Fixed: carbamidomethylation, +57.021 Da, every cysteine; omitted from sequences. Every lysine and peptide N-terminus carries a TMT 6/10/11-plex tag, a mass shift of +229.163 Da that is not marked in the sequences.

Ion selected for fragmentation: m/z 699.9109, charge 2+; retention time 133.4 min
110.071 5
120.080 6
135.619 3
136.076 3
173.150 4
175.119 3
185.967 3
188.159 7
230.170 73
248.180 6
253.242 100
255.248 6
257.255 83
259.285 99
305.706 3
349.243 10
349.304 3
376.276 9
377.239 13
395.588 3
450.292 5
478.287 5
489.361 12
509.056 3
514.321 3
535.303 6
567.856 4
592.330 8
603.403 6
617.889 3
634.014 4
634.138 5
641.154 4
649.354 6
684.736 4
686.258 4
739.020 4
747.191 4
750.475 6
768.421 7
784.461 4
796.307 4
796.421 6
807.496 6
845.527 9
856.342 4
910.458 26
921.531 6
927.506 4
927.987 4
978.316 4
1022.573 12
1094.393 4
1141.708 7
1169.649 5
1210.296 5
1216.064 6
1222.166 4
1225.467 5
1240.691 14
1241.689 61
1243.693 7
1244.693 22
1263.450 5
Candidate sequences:
1. FTGGGFNLK [99%]
Modifications: only the fixed ones; From protein: Cilia- and flagella-associated protein 58 central coiled coil domain-containing protein (MGAL_10B051439, A0A8B6DNA9); Protein positions: 862-870; Observed mass: 1397.807 Da; Order not fixed by the main ion series: none
Peak assignments:
230.17,whole tag
910.46,b7
377.24,b1
1022.57,y8
489.36,y2
349.24,a1
376.28,y1
592.33,b4
768.42,a6
796.42,b6
120.08,imm F
649.35,b5
535.30,b3
603.40,y3
921.53,y7
750.48,y4
807.50,y5
478.29,b2
450.29,a2

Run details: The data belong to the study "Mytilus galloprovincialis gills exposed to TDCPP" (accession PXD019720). Sample source (organism): Mytilus galloprovincialis. Digested with trypsin. Data acquired on LTQ Orbitrap Elite.